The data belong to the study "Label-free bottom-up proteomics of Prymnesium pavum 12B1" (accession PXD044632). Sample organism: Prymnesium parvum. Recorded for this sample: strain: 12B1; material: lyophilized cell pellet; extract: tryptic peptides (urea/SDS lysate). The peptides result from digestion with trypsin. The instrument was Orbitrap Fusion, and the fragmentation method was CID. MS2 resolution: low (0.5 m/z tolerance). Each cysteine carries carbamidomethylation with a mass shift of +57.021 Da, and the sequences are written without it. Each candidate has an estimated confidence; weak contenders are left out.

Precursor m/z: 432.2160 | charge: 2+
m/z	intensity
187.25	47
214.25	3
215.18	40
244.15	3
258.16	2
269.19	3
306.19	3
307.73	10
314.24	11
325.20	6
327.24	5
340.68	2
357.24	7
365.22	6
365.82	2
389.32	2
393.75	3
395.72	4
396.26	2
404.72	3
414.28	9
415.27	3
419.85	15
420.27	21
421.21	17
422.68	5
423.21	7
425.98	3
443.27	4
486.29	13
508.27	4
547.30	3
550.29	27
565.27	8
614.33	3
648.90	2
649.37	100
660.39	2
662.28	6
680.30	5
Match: TLVEGCGK
P(correct): 0.98
PTMs: only the fixed ones; Chemical formula: C35H62N10O13S; Theoretical neutral mass: 862.4219 Da; Error: -5.1 ppm; Measured neutral mass: 862.417 Da; Residues the ladder does not order: T1-L2, G5-C6, G7-K8
Matched peaks:
y4: 421.21
y5: 550.29
y6: 649.37
y6++: 325.20
b2: 215.18
b3: 314.24
b4: 443.27
b6: 660.39
a2: 187.25